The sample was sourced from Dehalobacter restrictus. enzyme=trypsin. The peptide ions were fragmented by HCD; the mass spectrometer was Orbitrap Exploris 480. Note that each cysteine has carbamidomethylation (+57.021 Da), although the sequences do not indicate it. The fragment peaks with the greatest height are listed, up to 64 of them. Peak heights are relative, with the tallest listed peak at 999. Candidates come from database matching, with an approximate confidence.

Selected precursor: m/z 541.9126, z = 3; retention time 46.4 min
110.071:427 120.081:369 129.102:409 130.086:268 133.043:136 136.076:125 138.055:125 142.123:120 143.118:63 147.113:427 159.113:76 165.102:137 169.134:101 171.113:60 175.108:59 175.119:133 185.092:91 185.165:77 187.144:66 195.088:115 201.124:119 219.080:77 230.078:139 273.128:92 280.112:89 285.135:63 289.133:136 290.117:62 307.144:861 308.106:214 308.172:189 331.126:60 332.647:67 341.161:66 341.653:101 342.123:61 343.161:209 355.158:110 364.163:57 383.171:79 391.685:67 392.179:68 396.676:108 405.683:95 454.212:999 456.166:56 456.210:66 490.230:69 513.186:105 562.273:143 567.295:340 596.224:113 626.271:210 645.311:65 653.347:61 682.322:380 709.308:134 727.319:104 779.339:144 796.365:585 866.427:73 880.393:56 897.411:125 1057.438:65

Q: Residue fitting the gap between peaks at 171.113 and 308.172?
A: With a residue mass of 137.059, histidine (H) matches the gap of 137.059.

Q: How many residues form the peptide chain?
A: Its length is 14 residues.

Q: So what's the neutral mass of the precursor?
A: Evaluating 3 × (m/z − 1.00728) gives 1622.716 Da.

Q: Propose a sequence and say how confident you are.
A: LGHM[Oxidation]GNTTNDIFCK
Conf.: very high, 99%

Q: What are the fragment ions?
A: 110.071 -> H immonium; 120.081 -> F immonium; 129.102 -> y1-H2O+; 130.086 -> y1-NH3+; 133.043 -> C(cam) immonium; 143.118 -> a2+; 147.113 -> y1+; 171.113 -> b2+; 195.088 -> internal GH; 230.078 -> internal ND; 280.112 -> internal FC-CO; 289.133 -> y2-H2O+; 290.117 -> y2-NH3+; 307.144 -> y2+; 308.106 -> internal FC; 308.172 -> b3+; 331.126 -> internal TND; 342.123 -> internal GHM[Oxidation]; 343.161 -> internal NDI; 355.158 -> b7-H2O++; 364.163 -> b7++; 405.683 -> b8-H2O++; 454.212 -> y3+; 456.166 -> internal HM[Oxidation]GN; 490.230 -> internal NDIF; 562.273 -> b6-CH4SO+; 567.295 -> y4+; 626.271 -> b6+; 682.322 -> y5+; 709.308 -> b7-H2O+; 727.319 -> b7+; 779.339 -> y6-NH3+; 796.365 -> y6+; 880.393 -> y7-NH3+; 897.411 -> y7+; 1057.438 -> b10+

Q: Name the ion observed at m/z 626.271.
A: The signal at m/z 626.271 corresponds to b6+, namely the first 6 residues (LGHMGN), charge 1+.

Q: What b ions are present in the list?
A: b2, b3, b6, b7 and b10.

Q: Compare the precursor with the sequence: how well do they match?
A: Using the theoretical m/z of 541.9133, one obtains an error of -1.3 ppm.